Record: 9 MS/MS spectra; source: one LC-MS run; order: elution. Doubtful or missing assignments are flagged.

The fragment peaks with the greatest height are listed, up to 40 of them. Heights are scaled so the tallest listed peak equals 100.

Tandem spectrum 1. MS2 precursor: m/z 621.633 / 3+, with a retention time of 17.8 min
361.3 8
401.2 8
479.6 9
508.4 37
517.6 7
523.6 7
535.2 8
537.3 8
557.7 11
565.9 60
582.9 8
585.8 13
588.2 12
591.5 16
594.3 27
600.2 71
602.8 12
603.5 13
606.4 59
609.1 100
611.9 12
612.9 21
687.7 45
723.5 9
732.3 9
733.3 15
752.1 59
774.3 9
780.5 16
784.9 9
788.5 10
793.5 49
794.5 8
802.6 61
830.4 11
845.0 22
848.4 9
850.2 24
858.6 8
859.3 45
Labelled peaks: y3 = 361.3; b9++ = 508.4; b14+++ = 535.2; b10++ = 565.9; b5 = 588.2; b12++ = 687.7; y13++ = 732.3; y6 = 733.3; b13++ = 752.1; b14-H2O++ = 793.5; b14++ = 802.6; y7-H2O = 830.4; y7 = 848.4; b15++ = 859.3
Sequences that fit:
1. [Carbamidomethyl]-RGETSGRVDDNEETIK [60%]
2. RGE[Carbamidomethyl]TSGRVDDNEETIK [10%]
Same sequence; the site is what is uncertain.
Measured neutral mass: 1861.877 Da

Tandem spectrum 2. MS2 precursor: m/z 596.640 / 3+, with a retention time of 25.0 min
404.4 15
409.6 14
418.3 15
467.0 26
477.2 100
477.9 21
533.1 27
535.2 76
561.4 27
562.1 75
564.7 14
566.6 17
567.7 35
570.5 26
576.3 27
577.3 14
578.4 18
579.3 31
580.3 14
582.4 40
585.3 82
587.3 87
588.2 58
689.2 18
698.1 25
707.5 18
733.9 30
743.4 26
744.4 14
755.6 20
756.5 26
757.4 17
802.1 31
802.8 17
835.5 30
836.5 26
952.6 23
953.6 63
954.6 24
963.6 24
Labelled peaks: b8++ = 418.3; b9++ = 467.0; y9++ = 477.2; y15+++ = 535.2; b6-H2O = 576.3; b6-H2O iso1 = 577.3; y13++ = 698.1; b7 = 707.5; y7 = 743.4; y7 iso1 = 744.4; y15++ = 802.1; b8 = 835.5; y9 = 953.6; y9 iso1 = 954.6
Sequences that fit:
1. GQHAAEIQPLAQ[Deamidated]SHATK [25%]
Measured neutral mass: 1786.898 Da

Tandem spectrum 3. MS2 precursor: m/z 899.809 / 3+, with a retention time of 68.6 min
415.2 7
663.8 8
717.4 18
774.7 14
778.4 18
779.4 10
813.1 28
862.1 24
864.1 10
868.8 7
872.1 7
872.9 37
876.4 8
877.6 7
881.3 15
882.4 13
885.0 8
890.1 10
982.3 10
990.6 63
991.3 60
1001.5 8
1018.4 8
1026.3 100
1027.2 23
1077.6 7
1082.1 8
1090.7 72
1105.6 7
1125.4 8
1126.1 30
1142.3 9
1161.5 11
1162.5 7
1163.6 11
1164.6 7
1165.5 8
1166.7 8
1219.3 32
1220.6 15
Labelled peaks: y5 = 415.2; b7 = 717.4; y24+++ = 862.1; b15-H2O++ = 876.4; y18++ = 991.3; y19++ = 1026.3; b19++ = 1077.6; y20-NH3++ or y20-H2O++ = 1082.1; y20++ = 1090.7; y21++ = 1126.1; b20++ = 1142.3; y22++ or b21-H2O++ = 1161.5; y23++ or b22++ = 1219.3
Sequences that fit:
1. IFDAAKAPIQWEERNVTAIQ[Deamidated]GPGGK [35%]
2. IFDAAKAPIQWEERN[Deamidated]VTAIQGPGGK [35%]
3. IFDAAKAPIQ[Deamidated]WEERNVTAIQGPGGK [15%]
Same sequence; the site is what is uncertain.
Taxon: Mus musculus | Measured neutral mass: 2696.405 Da

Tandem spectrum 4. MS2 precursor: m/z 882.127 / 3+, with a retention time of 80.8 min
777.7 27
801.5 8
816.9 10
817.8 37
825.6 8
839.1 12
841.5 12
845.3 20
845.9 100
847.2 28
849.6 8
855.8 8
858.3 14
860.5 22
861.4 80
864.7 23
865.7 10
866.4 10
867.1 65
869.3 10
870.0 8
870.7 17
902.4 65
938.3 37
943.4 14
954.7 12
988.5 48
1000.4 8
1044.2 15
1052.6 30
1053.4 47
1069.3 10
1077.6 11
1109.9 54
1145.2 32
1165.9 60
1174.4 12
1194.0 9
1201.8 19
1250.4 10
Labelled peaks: y22+++ = 801.5; y14++ = 817.8; b8 = 841.5; y15++ = 845.9; y16++ = 902.4; y17++ = 938.3; b9 = 954.7; y18++ = 988.5; y19++ = 1053.4; y20++ = 1109.9; y21++ = 1145.2; y22++ = 1201.8
Sequences that fit:
1. ELLALETALGGQC[Carbamidomethyl]VERQ[Deamidated]DVAEITK [40%]
2. ELLALETALGGQ[Deamidated]C[Carbamidomethyl]VERQDVAEITK [30%]
3. ELLALETALGGQC[Carbamidomethyl]VERQDVAEITK at M+1 [5%]
Measured neutral mass: 2643.359 Da

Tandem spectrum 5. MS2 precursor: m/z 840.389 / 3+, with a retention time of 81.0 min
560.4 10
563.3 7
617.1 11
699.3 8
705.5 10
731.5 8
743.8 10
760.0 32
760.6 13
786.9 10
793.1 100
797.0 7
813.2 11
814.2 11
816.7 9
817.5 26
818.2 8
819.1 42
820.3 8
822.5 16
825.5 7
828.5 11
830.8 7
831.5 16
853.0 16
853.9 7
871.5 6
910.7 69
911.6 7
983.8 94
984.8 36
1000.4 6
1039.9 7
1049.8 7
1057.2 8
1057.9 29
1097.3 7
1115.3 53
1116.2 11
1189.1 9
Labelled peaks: y10++ = 560.4; y5 = 563.3; y11++ = 617.1; b6 = 699.3; y20+++ = 705.5; y14++ = 731.5; b15++ or y21+++ = 743.8; y15++ = 760.0; b16++ or y22+++ = 793.1; b7 = 814.2; y23+++ = 816.7; y16++ = 817.5; y17++ = 853.0; y18++ = 910.7; y19++ = 983.8; b9 = 1000.4; b10 = 1057.2; y20++ or b21++ = 1057.9; y21++ = 1115.3
Sequences that fit:
1. AAFDM[Oxidation]FDADGGGDISVKELGTVMR at M+1 [40%]
Measured neutral mass: 2518.145 Da (M+1 peak)

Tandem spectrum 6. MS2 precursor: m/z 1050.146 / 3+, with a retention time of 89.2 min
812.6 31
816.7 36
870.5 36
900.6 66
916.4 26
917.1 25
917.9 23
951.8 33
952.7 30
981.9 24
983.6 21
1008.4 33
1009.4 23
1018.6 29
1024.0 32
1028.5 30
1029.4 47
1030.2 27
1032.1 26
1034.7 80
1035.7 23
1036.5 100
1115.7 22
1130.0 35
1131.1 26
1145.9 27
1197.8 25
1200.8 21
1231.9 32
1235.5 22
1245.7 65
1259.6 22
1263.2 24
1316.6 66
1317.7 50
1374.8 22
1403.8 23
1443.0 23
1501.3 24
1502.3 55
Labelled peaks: b14++ = 816.7; y7 = 870.5; y16++ = 916.4; y17++ = 951.8; y8 = 983.6; y20++ = 1145.9; y22++ = 1259.6
Sequences that fit:
1. [Carbamyl]-LTEDEVEKLM[Oxidation]AGQEDSNGC[Carbamidomethyl]INYEAFVK [35%]
Measured neutral mass: 3147.416 Da

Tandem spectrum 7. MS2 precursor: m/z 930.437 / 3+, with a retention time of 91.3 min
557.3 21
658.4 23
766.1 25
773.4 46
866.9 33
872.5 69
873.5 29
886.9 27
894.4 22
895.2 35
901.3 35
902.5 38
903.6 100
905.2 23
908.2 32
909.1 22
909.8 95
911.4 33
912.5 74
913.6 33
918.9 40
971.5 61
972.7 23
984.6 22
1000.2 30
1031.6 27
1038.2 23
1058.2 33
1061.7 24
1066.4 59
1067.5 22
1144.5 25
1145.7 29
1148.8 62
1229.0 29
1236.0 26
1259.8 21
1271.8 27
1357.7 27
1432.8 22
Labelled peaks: y4 = 557.3; y5 = 658.4; y12++ = 766.1; y6 = 773.4; y7 = 872.5; y7 iso1 = 873.5; b8 = 902.5; b15++ = 909.8; y8 = 971.5; y8 iso1 = 972.7; b17-H2O++ = 1000.2; b18++ = 1066.4; b10 = 1144.5; y10 = 1271.8
Sequences that fit:
1. SRLEVSDDLEN[Deamidated]VC[Carbamidomethyl]NWVVDTC[Carbamidomethyl]LHK [50%]
2. SRLEVSDDLENVC[Carbamidomethyl]N[Deamidated]WVVDTC[Carbamidomethyl]LHK [25%]
3. SRLEVSDDLENVC[Carbamidomethyl]NWVVDTC[Carbamidomethyl]LHK at M+1 [5%]
Taxon: Mus musculus | Measured neutral mass: 2788.289 Da

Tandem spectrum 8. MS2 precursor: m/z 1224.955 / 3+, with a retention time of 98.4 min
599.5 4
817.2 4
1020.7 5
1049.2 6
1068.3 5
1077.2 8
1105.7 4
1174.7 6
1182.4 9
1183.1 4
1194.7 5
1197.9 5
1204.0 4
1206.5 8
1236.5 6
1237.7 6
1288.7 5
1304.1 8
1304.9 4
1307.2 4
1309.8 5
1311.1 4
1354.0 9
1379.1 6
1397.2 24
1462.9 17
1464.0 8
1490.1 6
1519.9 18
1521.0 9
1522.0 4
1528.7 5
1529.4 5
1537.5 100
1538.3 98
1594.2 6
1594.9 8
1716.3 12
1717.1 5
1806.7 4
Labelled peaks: b5 = 599.5; y14++ = 817.2; y10 = 1236.5; y10 iso1 = 1237.7; y23++ = 1304.1; b12 = 1309.8; y24++ = 1354.0; y25++ = 1397.2; y12 = 1462.9; y12 iso1 = 1464.0; y13 = 1519.9; y13 iso1 = 1521.0; y28++ = 1537.5; y31++ = 1716.3
Sequences that fit:
1. IQDEIPALSVSRPQ[Deamidated]TGLSFLGPEPEDLEDLYSR [30%]
2. IQDEIPALSVSRPQTGLSFLGPEPEDLEDLYSR at M+1 [10%]
Measured neutral mass: 3671.843 Da

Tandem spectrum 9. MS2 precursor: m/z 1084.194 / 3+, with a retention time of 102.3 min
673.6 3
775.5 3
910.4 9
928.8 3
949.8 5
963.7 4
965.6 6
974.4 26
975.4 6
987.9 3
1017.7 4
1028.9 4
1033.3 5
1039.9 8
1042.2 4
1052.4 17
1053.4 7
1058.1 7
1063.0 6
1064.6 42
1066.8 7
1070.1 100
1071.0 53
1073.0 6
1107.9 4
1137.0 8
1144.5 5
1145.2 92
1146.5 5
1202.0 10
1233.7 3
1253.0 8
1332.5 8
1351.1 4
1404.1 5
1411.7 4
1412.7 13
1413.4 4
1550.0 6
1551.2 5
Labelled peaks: y6 = 673.6; y13++ = 775.5; y15++ = 910.4; y8 = 949.8; b8 = 963.7; y16++ = 974.4; y9 = 1064.6; y13 = 1550.0; y13 iso1 = 1551.2
Sequences that fit:
1. [Carbamyl]-VGTKC[Carbamidomethyl]C[Carbamidomethyl]TLPEDQRLPC[Carbamidomethyl]VEDYLSAILNR [30%]
Measured neutral mass: 3249.560 Da

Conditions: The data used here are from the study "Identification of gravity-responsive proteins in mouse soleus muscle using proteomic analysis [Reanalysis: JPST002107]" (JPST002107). Source species: Mus musculus. Proteins were subjected to digestion with trypsin. The peptide ions were fragmented by CID; the mass spectrometer was LTQ Orbitrap Elite. Fragment m/z values are accurate only to about 0.5.